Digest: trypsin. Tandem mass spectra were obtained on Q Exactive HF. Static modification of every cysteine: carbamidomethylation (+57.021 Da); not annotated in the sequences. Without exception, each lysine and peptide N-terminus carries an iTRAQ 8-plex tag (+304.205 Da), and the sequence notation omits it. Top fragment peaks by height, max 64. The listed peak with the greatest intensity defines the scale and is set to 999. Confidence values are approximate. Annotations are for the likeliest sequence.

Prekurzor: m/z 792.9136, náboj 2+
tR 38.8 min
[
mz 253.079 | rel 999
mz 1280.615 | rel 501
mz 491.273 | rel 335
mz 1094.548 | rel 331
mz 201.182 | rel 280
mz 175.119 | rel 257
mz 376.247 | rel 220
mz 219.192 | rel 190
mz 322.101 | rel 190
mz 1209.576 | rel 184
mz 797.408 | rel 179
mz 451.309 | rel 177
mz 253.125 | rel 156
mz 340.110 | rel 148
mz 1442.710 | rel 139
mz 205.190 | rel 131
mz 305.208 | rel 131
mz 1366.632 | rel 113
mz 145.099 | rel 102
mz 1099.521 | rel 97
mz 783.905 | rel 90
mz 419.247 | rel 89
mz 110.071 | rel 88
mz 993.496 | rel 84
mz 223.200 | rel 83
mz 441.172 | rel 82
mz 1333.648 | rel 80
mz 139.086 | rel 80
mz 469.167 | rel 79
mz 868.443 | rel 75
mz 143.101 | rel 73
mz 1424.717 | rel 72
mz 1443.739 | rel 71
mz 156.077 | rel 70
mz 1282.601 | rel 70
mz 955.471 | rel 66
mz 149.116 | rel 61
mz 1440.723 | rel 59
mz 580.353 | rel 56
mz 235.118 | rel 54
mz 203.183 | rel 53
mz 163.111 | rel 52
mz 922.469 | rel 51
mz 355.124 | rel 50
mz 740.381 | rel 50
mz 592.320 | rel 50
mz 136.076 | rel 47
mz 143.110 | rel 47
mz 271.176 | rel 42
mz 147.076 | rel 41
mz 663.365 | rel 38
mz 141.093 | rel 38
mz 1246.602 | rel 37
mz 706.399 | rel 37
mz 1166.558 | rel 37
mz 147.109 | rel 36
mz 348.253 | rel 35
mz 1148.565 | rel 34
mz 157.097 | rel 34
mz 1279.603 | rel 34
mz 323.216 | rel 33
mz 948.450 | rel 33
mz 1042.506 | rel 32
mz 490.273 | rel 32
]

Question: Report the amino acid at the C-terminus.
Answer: Arginine [R].

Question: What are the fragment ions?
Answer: 175.119 is y1, 271.176 is y2-NH3, 348.253 is a1, 376.247 is b1, 419.247 is y3, 491.273 is b2, 592.320 is b3, 663.365 is b4, 706.399 is y6, 783.905 is parent-H2O++, 922.469 is y8, 948.450 is b7-H2O, 993.496 is y9, 1094.548 is y10, 1148.565 is b9-H2O, 1209.576 is y11, 1279.603 is b10-H2O

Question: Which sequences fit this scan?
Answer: ADTAESSLSMIR 99%

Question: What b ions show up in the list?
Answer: b1, b2, b3 and b4.